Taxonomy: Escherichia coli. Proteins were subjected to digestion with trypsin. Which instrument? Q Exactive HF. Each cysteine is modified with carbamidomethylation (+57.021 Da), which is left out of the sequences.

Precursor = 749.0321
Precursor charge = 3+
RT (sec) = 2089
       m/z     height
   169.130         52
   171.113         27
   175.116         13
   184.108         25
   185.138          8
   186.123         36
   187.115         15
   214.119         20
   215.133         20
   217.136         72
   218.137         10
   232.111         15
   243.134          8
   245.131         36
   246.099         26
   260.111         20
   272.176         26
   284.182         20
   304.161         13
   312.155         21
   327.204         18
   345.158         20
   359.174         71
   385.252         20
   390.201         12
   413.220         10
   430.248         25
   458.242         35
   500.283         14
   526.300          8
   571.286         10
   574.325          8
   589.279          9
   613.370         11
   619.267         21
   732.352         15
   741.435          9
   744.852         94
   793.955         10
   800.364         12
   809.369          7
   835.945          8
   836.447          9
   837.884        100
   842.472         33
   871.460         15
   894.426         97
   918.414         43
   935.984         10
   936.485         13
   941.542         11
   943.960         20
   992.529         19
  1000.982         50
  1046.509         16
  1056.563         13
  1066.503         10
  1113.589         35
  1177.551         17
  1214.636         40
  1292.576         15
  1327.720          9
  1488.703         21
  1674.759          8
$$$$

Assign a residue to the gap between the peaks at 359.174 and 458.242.
The separation is 99.068, consistent with valine (V) at residue mass 99.068.

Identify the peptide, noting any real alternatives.
IMNVLGEPVDMKGEIGEEER
Conf.: confident

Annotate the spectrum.
171.11,int(LG)
175.12,y1
186.12,int(KG)
214.12,int(NV)
217.14,a2
218.14,a2 isotope
243.13,int(EI)
245.13,b2
304.16,y2
312.16,int(PVD)
327.20,int(NVL)
345.16,int(MNV)
359.17,b3
430.25,a4
458.24,b4
571.29,int(PVDMK)
589.28,y10++
619.27,y5
732.35,y6
744.85,y13++
800.36,y14-H2O++
809.37,y14++
837.88,y15++
894.43,y16++
918.41,y8
936.49,b9-NH3
943.96,y17++
1000.98,y18++
1046.51,y9
1066.50,y19++
1177.55,y10
1292.58,y11
1488.70,y13
1674.76,y15